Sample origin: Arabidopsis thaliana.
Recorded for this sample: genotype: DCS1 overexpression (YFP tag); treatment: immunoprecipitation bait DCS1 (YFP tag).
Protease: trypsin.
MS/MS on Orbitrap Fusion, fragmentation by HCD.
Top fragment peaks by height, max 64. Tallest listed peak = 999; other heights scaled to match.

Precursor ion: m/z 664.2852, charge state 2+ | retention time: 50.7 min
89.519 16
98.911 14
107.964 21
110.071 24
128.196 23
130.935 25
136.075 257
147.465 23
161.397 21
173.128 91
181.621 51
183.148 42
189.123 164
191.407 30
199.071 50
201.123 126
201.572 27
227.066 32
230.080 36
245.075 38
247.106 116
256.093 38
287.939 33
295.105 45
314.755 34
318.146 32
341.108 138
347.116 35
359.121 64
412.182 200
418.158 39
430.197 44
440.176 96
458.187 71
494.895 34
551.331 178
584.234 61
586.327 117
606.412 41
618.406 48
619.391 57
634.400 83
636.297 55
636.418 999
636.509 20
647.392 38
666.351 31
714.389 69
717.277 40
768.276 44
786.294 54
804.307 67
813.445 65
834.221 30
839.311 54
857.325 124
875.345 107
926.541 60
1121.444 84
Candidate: EDGGVGSDSAYTVA, probability 99%
Modifications: none; Precursor mass error: -1.3 ppm; Share of listed intensity explained: 32%; Bonds covered: 7 of 13; Protein's organism: Arabidopsis thaliana; Measured neutral mass: 1326.556 Da; Specificity: one end was not made by the enzyme; Stretches of unproven order: E1-D2, G6-D8, Y11-T12, V13-A14
Marked peaks: 189.123 (y2) | 245.075 (b2) | 359.121 (b4) | 458.187 (b5) | 717.277 (b8) | 804.307 (b9) | 875.345 (b10) | 227.066 (b2-H2O) | 341.108 (b4-H2O) | 440.176 (b5-H2O) | 584.234 (b7-H2O) | 786.294 (b9-H2O) | 857.325 (b10-H2O) | 1121.444 (b12-H2O) | 430.197 (a5) | 230.080 (internal DGG) | 136.075 (imm. Y)